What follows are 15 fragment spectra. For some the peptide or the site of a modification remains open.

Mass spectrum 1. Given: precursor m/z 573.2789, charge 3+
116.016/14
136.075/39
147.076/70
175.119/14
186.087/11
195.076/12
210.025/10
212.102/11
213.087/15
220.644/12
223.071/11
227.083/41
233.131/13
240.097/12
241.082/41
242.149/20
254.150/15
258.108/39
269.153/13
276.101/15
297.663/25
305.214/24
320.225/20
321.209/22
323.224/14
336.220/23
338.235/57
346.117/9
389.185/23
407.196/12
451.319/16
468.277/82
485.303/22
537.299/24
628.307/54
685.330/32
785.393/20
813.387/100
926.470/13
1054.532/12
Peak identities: 136.075 (imm. Y), 147.076 (y1), 186.087 (GQ internal), 242.149 (QL internal), 258.108 (y2-H2O), 276.101 (QM[Oxidation] internal), 305.214 (cleaved tag), 346.117 (C[Carbamidomethyl]GQ internal), 389.185 (LQM[Oxidation] internal), 468.277 (b1), 628.307 (b2), 685.330 (b3), 785.393 (a4), 813.387 (b4), 926.470 (b5), 1054.532 (b6)
Best match: [TMTpro]-YC[Carbamidomethyl]GQLQM[Oxidation]IQEQ, high
Mods: a TMTpro tag on the N-terminus, carbamidomethylation on C2 and oxidation on M7 | Elemental formula: C66[13C]7H117N17[15N]2O24S2 | Monoisotopic mass: 1716.8136 Da | Error: +0.7 ppm | Bonds covered: 7 of 10 | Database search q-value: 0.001 | Taxon: Homo sapiens | Order not shown by the fragments: M7-E10

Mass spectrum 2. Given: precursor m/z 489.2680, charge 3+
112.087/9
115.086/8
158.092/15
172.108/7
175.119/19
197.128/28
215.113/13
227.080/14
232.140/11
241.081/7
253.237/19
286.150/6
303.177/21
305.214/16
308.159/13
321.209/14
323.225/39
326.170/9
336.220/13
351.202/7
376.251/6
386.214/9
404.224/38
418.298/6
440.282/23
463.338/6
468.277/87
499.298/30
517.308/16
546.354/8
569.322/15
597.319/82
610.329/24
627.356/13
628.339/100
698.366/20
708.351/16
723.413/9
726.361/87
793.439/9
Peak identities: none made
Best match: none found

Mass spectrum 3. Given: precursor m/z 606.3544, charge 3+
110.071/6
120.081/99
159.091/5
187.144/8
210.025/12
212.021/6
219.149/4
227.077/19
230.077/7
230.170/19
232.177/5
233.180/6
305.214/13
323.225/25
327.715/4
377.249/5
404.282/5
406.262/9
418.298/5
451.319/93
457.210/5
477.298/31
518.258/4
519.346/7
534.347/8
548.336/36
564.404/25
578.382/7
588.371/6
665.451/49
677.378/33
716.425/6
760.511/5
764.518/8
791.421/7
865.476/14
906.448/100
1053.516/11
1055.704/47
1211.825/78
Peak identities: 120.081 (imm. F), 230.077 (ND internal), 305.214 (cleaved tag), 406.262 (b1), 451.319 (y1), 477.298 (b2), 548.336 (b3), 564.404 (y2), 677.378 (b4), 791.421 (b5), 906.448 (b6), 1053.516 (b7)
Best match: [TMTpro]-TAAENDFVVLK[TMTpro] isolated at M+2, high
Mods: a TMTpro tag on the N-terminus and a TMTpro tag on K11 | Elemental formula: C70[13C]14H137N15[15N]4O24 | Monoisotopic mass: 1814.0435 Da | Bonds covered: 9 of 10 | Taxon: Rattus norvegicus | Order not shown by the fragments: none

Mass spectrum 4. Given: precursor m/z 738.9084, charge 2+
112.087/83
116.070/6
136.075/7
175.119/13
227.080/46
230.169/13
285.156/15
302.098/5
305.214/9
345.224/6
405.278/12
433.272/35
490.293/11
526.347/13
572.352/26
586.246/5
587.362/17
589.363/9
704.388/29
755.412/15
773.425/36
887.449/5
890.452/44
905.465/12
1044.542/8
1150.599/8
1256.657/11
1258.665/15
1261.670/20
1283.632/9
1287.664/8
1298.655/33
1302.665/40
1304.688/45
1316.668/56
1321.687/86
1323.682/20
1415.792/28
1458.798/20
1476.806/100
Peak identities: 112.087 (imm. R-NH3), 175.119 (y1), 305.214 (cleaved tag), 345.224 (y3), 405.278 (a1), 433.272 (b1), 490.293 (b2), 572.352 (y5), 589.363 (b3), 887.449 (y8)
Best match: [TMTpro]-QGVEADINGLR isolated at M+1, medium

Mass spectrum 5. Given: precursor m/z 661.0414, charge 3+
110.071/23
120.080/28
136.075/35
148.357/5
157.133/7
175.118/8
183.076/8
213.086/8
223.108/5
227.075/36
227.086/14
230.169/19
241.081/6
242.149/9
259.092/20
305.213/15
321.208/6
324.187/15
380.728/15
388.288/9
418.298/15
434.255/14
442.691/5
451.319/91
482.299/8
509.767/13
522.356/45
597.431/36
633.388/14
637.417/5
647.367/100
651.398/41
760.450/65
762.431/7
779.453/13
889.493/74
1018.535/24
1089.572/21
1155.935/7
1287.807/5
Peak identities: 241.081 (EE-H2O internal), 242.149 (LQ internal), 259.092 (EE internal), 305.213 (cleaved tag), 418.298 (b1), 451.319 (y1), 522.356 (y2), 633.388 (y3-H2O), 647.367 (b3), 651.398 (y3), 760.450 (b4), 762.431 (y4-NH3), 779.453 (y4), 889.493 (b5), 1018.535 (b6), 1089.572 (b7)
Best match: [TMTpro]-LNDLEEALQQ[Deamidated]AK[TMTpro], high
Mods: a TMTpro tag on the N-terminus, deamidation on Q10 and a TMTpro tag on K12 | Elemental formula: C74[13C]14H147N17[15N]4O29 | Monoisotopic mass: 1980.1025 Da | Error: -0.0 ppm | Bonds covered: 10 of 11 | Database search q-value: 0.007 | Taxon: Homo sapiens | Order not shown by the fragments: N2-D3

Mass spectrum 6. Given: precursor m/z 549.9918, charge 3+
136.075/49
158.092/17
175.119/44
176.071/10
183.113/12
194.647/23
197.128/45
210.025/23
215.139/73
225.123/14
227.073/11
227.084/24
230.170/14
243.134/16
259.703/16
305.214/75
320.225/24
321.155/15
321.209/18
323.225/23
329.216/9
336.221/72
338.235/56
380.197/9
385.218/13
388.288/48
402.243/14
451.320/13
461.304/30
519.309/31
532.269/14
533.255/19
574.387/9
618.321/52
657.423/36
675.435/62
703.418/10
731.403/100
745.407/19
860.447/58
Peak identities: 158.092 (y1-NH3), 175.119 (y1), 215.139 (a2), 225.123 (b2-H2O), 243.134 (b2), 305.214 (cleaved tag), 329.216 (b3-H2O++), 385.218 (y3-NH3), 402.243 (y3), 618.321 (y5), 657.423 (b3-H2O), 675.435 (b3), 703.418 (y9++), 731.403 (y6), 860.447 (y7)
Best match: EIK[TMTpro]IEISELNR, high
Mods: a TMTpro tag on K3 | Elemental formula: C66[13C]7H127N17[15N]2O23 | Monoisotopic mass: 1646.9528 Da | Error: +0.5 ppm | Bonds covered: 7 of 10 | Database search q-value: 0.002 | Taxon: Homo sapiens | Order not shown by the fragments: E1-I2, S7-E8, L9-N10

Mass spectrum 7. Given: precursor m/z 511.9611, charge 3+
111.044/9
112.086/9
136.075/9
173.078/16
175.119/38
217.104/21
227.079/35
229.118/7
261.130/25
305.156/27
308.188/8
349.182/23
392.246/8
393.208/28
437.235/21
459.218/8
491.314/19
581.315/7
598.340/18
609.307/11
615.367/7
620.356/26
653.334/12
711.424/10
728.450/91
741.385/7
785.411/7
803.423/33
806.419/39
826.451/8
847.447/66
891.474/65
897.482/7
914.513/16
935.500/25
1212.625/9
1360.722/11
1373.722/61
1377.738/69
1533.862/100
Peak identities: 112.086 (imm. R-NH3), 175.119 (y1), 308.188 (y5++), 392.246 (b1), 491.314 (b2), 598.340 (y5-NH3), 615.367 (y5), 620.356 (b3), 711.424 (y6-NH3), 728.450 (y6), 806.419 (b5), 826.451 (y7-NH3), 897.482 (y8-NH3), 914.513 (y8), 1533.862 (prec)
Best match: [TMTpro]-SVEADINGLRR, high
Mods: a TMTpro tag on the N-terminus | Elemental formula: C58[13C]7H113N19[15N]2O21 | Monoisotopic mass: 1532.8595 Da | Error: +1.3 ppm | Bonds covered: 6 of 10 | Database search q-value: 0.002 | Order not shown by the fragments: A4-D5, N7-R10

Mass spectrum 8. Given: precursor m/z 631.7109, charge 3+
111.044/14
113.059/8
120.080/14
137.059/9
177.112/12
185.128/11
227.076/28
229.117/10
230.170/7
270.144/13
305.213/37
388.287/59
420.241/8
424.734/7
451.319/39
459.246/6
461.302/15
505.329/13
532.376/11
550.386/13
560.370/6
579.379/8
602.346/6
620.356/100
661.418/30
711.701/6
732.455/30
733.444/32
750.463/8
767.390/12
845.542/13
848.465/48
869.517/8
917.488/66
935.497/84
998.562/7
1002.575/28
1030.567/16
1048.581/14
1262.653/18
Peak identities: 185.128 (IA internal), 229.117 (LD internal), 305.213 (cleaved tag), 451.319 (y1), 505.329 (b2), 532.376 (y2-H2O), 550.386 (y2), 602.346 (b3-H2O), 620.356 (b3), 661.418 (y3), 732.455 (y4), 733.444 (b4), 845.542 (y5), 848.465 (b5), 917.488 (b6-H2O), 935.497 (b6), 1030.567 (b7-H2O), 1048.581 (b7)
Best match: [TMTpro]-SLDLDSIIAE[Dehydrated]VK[TMTpro], fairly high
Mods: a TMTpro tag on the N-terminus, dehydration on E10 and a TMTpro tag on K12 | Elemental formula: C73[13C]14H147N15[15N]4O26 | Monoisotopic mass: 1892.1116 Da | Error: -0.4 ppm | Bonds covered: 10 of 11 | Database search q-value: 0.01 | Order not shown by the fragments: S1-L2

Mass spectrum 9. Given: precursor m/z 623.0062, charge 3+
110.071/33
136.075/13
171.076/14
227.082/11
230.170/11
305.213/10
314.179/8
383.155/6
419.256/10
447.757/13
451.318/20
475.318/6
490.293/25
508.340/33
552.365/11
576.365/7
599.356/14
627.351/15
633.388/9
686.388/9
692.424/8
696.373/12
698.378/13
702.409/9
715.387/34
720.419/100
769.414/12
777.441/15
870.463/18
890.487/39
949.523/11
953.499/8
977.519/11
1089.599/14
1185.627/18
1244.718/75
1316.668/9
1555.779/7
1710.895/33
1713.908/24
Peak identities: 305.213 (cleaved tag), 383.155 (P[Oxidation]GPD internal), 451.318 (y1), 475.318 (b2), 508.340 (y2), 576.365 (b3), 633.388 (b4), 692.424 (a5), 702.409 (b5-H2O), 720.419 (b5), 777.441 (y5), 890.487 (b7), 949.523 (a8), 977.519 (b8)
Best match: [TMTpro]-GLTGSP[Oxidation]GSP[Oxidation]GPDGK[TMTpro], medium

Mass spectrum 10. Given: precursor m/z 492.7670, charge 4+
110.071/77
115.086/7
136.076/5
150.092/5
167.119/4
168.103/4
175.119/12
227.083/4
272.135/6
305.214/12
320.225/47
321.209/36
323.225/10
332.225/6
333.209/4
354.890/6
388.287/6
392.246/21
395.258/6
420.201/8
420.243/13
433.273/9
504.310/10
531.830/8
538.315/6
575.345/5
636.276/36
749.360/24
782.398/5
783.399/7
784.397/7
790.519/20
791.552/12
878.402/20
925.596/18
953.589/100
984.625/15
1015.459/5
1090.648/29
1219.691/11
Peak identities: 110.071 (imm. H), 175.119 (y1), 272.135 (y2-NH3), 305.214 (cleaved tag), 392.246 (a1), 420.201 (y3), 420.243 (b1), 636.276 (y5), 749.360 (y6), 878.402 (y7), 925.596 (a3), 953.589 (b3), 1015.459 (y8), 1090.648 (b4), 1219.691 (b5)
Best match: [TMTpro]-N[Deamidated]TK[TMTpro]HEISEMNR, high
Mods: a TMTpro tag on the N-terminus, deamidation on N1 and a TMTpro tag on K3 | Elemental formula: C70[13C]14H140N20[15N]4O27S | Monoisotopic mass: 1967.0392 Da | Error: -0.1 ppm | Bonds covered: 7 of 10 | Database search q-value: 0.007 | Order not shown by the fragments: T2-K3, S7-E8, M9-N10

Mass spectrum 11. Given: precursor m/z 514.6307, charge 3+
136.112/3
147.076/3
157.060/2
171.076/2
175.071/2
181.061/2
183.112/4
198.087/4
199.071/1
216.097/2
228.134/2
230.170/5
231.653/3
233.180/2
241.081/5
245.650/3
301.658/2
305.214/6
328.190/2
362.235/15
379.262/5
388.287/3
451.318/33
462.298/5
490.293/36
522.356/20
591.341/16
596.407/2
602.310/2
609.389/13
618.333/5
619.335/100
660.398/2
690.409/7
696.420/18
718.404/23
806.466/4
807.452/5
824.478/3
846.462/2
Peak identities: 147.076 (SS-CO internal), 157.060 (SS-H2O internal), 175.071 (SS internal), 198.087 (QS-H2O internal), 216.097 (QS internal), 228.134 (VQ internal), 305.214 (cleaved tag), 362.235 (b1), 451.318 (y1), 462.298 (a2), 490.293 (b2), 522.356 (y2), 591.341 (a3), 602.310 (b3-NH3), 609.389 (y3), 619.335 (b3), 690.409 (a4), 696.420 (y4), 718.404 (b4), 806.466 (y5-H2O), 807.452 (y5-NH3), 824.478 (y5), 846.462 (b5)
Best match: [TMTpro]-GQEVQSSAK[TMTpro], high
Mods: a TMTpro tag on the N-terminus and a TMTpro tag on K9 | Elemental formula: C53[13C]14H114N14[15N]4O22 | Monoisotopic mass: 1540.8706 Da | Error: -0.2 ppm | Bonds covered: 8 of 8 | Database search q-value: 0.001 | Taxon: Homo sapiens | Order not shown by the fragments: none

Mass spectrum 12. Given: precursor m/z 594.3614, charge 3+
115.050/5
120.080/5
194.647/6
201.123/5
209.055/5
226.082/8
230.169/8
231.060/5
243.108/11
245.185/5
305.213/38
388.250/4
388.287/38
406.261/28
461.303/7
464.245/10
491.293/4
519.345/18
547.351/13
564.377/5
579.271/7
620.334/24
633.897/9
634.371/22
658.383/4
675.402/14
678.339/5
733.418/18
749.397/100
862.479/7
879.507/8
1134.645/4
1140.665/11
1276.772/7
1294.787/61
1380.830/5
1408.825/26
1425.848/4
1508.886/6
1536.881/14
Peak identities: 231.060 (DD internal), 243.108 (NQ internal), 245.185 (y2), 305.213 (cleaved tag), 406.261 (b1), 519.345 (b2), 547.351 (K[TMTpro]N internal), 634.371 (b3), 749.397 (b4), 862.479 (b5), 1276.772 (b6-H2O), 1294.787 (b6), 1380.830 (a7), 1408.825 (b7), 1508.886 (a8), 1536.881 (b8)
Best match: [TMTpro]-TIDDLK[TMTpro]NQIL, high
Mods: a TMTpro tag on the N-terminus and a TMTpro tag on K6 | Elemental formula: C67[13C]14H139N15[15N]4O24 | Monoisotopic mass: 1780.0591 Da | Error: +1.8 ppm | Bonds covered: 8 of 9 | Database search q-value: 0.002 | Taxon: Homo sapiens | Order not shown by the fragments: none

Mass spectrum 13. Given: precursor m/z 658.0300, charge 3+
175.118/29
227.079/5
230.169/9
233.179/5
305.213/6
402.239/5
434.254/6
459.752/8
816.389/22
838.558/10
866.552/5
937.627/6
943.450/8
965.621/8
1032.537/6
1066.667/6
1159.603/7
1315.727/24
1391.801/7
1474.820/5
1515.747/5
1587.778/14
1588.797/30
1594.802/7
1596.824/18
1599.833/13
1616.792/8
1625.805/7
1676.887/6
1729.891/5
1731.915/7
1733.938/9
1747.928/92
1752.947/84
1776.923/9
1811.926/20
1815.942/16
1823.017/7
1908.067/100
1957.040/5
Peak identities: 175.118 (y1), 305.213 (cleaved tag), 434.254 (b1), 838.558 (a2), 866.552 (b2), 937.627 (a3), 943.450 (y8-CH4SO), 965.621 (b3), 1066.667 (b4), 1391.801 (b7-CH4SO), 1474.820 (y10-CH4SO)
Best match: [TMTpro]-EK[TMTpro]VTM[Oxidation]QNLNDR, medium

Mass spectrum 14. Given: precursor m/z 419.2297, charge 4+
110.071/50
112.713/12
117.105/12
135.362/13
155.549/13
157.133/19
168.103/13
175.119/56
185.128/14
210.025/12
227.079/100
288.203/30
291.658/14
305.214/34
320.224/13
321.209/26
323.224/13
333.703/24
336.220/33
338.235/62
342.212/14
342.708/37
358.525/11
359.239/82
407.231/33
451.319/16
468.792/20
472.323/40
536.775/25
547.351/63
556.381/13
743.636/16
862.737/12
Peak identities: 110.071 (imm. H), 157.133 (LA-CO internal), 175.119 (y1), 185.128 (LA internal), 288.203 (y2), 305.214 (cleaved tag), 333.703 (b3-H2O++), 342.212 (y3-NH3), 342.708 (b3++), 359.239 (y3), 407.231 (b4++), 472.323 (y4), 547.351 (b2)
Best match: K[TMTpro]NHEEEMLALR, fairly high
Mods: a TMTpro tag on K1 | Elemental formula: C65[13C]7H121N19[15N]2O22S | Monoisotopic mass: 1672.8891 Da | Error: +0.3 ppm | Bonds covered: 7 of 10 | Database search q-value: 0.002 | Order not shown by the fragments: K1-N2, E5-M7

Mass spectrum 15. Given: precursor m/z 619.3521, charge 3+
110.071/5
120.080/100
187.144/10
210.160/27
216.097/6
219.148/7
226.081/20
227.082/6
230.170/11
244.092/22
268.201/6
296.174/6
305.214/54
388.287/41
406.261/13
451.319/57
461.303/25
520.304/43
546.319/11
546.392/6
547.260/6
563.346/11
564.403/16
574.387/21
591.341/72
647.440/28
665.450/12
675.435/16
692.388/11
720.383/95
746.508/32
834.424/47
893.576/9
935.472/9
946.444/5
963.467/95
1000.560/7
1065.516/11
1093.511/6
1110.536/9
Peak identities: none made
Best match: not identified

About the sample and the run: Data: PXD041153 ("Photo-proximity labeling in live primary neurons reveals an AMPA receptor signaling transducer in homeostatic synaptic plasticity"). The sample was prepared from Rattus norvegicus. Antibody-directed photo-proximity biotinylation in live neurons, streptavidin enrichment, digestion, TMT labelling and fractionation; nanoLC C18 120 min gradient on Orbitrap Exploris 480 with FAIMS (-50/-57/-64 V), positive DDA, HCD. Peptides were generated by digestion with trypsin. The mass spectrometer was Orbitrap Exploris 480. These are deconvoluted peaks, so an ion of higher charge, the precursor included, can appear at its 1+ m/z.